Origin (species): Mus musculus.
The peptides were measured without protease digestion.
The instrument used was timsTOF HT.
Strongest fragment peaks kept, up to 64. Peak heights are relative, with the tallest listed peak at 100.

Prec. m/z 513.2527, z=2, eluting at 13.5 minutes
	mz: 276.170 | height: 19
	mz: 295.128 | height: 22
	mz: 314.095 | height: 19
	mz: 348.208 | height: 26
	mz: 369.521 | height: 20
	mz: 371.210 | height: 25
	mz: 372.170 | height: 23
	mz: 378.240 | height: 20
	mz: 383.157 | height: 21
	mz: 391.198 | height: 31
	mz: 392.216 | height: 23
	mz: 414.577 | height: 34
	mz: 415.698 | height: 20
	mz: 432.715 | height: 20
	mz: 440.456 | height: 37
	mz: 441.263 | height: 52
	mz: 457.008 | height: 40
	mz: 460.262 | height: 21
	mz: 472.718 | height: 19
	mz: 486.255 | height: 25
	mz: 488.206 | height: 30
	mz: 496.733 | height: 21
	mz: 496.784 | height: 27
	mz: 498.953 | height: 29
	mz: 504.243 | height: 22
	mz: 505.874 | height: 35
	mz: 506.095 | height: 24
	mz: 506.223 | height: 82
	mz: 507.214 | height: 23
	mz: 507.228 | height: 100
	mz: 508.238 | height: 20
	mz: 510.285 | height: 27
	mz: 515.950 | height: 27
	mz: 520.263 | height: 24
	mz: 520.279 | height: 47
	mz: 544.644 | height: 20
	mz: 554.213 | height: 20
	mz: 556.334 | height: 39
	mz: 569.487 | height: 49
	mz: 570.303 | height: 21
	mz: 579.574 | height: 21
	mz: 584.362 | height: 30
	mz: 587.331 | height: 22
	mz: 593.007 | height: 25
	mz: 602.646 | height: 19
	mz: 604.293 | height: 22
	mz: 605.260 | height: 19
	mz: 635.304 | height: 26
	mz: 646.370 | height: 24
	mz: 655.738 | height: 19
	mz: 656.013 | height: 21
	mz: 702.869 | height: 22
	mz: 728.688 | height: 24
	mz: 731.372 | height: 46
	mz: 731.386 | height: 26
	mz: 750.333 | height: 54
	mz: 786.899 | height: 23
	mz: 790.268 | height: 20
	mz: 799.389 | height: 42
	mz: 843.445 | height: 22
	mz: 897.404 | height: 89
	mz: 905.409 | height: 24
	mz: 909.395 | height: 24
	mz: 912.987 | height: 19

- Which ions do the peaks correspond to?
  276.170 -> b2 | 295.128 -> y2 | 391.198 -> b3 | 488.206 -> b4-H2O | 504.243 -> precursor-H2O²⁺ | 506.223 -> b4 | 520.279 -> y4 | 635.304 -> y5 | 731.372 -> b6 | 750.333 -> y6 | 897.404 -> y7

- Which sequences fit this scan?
  KFDDPKFE, 0.99